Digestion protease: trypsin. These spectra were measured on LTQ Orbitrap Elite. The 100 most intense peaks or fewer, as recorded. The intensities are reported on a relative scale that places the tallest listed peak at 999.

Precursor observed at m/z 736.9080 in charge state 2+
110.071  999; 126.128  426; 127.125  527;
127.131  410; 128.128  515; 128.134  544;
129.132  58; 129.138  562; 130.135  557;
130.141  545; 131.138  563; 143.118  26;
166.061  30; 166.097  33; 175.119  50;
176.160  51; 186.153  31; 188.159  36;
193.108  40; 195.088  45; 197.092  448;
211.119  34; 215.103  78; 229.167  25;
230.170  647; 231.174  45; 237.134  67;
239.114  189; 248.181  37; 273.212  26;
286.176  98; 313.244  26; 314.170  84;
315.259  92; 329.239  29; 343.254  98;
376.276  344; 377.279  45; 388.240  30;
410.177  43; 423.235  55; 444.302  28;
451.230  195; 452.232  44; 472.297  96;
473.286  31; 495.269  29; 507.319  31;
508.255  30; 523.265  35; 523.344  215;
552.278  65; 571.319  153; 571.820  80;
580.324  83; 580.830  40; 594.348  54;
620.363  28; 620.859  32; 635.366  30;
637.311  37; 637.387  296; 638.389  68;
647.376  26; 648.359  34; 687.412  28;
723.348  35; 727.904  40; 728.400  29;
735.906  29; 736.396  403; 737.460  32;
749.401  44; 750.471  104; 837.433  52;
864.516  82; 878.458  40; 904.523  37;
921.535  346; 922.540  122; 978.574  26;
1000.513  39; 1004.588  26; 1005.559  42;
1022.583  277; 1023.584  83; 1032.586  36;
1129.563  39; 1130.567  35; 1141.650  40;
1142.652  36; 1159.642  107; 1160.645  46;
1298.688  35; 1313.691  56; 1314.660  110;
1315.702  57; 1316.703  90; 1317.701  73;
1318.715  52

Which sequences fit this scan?
(+42.01)-TAVHTGNINFK(+229.16) - firm

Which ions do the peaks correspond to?
376.276 [y1+], 523.344 [y2+], 637.387 [y3+], 750.471 [y4+], 864.516 [y5+], 921.535 [y6+], 1022.583 [y7+], 1159.642 [y8+], 580.324 [y8++], 215.103 [b2+], 314.170 [b3+], 451.230 [b4+], 552.278 [b5+], 723.348 [b7+], 620.363 [y3-NH3+], 1005.559 [y7-NH3+], 571.319 [y8-H2O++], 620.859 [y9-H2O++], 197.092 [b2-H2O+], 286.176 [a3+], 423.235 [a4+], 727.904 [precursor-H2O++], 211.119 [HT-CO internal], 237.134 [VH internal], 239.114 [HT internal], 410.177 [HTGN internal], 110.071 [imm(H)], 230.170 [intact tag], 126.128 [tag reporter], 127.125 [tag reporter], 127.131 [tag reporter], 128.128 [tag reporter], 128.134 [tag reporter], 129.132 [tag reporter], 129.138 [tag reporter], 130.135 [tag reporter], 130.141 [tag reporter], 131.138 [tag reporter], 231.174 [intact tag iso1], 377.279 [y1+ iso1], 452.232 [b4+ iso1], 571.820 [y8-H2O++ iso1], 580.830 [y8++ iso1], 638.389 [y3+ iso1], 728.400 [precursor-H2O++ iso1], 922.540 [y6+ iso1], 1023.584 [y7+ iso1], 1160.645 [y8+ iso1]

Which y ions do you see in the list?
y1, y2, y3, y4, y5, y6, y7 and y8.

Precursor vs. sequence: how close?
The error is +1.9 ppm, given a calculated m/z of 736.9066.

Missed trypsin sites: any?
Zero missed sites.

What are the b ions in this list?
b2, b3, b4, b5 and b7.